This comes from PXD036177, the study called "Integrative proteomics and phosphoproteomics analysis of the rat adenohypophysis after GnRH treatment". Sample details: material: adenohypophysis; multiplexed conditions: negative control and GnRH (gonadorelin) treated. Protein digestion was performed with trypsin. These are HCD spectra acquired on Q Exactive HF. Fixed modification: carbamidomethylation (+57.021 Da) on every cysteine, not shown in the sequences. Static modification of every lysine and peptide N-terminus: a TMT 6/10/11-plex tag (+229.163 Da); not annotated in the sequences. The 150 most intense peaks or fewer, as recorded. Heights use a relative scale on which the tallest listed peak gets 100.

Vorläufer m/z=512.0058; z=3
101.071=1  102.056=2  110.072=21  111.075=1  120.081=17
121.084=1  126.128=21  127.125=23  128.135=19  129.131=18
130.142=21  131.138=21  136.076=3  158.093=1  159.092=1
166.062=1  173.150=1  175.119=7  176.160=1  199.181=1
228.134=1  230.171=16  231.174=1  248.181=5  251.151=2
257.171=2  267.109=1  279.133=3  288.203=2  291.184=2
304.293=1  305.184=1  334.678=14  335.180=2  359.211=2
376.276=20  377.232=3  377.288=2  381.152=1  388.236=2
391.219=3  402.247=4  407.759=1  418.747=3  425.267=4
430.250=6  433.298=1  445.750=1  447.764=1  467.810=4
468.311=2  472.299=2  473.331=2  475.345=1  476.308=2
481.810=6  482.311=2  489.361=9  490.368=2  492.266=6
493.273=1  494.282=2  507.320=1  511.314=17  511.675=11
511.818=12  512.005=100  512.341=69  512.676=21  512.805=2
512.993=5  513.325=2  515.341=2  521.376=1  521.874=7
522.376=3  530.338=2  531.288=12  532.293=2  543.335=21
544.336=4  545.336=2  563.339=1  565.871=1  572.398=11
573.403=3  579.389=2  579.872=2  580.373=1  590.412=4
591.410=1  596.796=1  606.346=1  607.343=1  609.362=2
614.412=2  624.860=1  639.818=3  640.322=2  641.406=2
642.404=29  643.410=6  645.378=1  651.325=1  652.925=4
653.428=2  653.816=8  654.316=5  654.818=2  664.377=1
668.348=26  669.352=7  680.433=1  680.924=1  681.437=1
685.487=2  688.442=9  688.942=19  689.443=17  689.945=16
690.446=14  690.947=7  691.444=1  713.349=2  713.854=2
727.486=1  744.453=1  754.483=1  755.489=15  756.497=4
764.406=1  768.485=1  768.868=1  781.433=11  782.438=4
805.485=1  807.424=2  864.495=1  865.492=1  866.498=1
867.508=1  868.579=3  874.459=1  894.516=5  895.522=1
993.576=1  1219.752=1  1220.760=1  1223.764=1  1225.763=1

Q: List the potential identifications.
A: FDKLPVK, probability 0.99

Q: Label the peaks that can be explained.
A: 512.005 parent+++, 512.341 parent+++ isotope, 127.125 tag reporter, 126.128 tag reporter, 131.138 tag reporter, 130.142 tag reporter, 512.676 parent+++ 2nd isotope, 376.276 y1, 128.135 tag reporter, 129.131 tag reporter, 120.081 imm(F), 230.171 cleaved tag, 572.398 y3, 521.874 y5++, 481.810 b4++, 492.266 b2, 425.267 b3++, 522.376 y5++ isotope, 573.403 y3 isotope, 482.311 b4++ isotope, 685.487 y4, 579.872 b6++, 530.338 b5++, 579.389 y6++, 121.084 imm(F) isotope, 231.174 cleaved tag isotope, 580.373 b6++ isotope, 475.345 y2, 493.273 b2 isotope
Likely interfering peptide: EALVIIHENIR (3+, m/z 512.64): 175.119 y1, 288.203 y2, 402.247 y3, 430.250 b2, 531.288 y4, 543.335 b3, 642.404 b4, 668.348 y5, 755.489 b5, 781.433 y6, 868.579 b6, 894.516 y7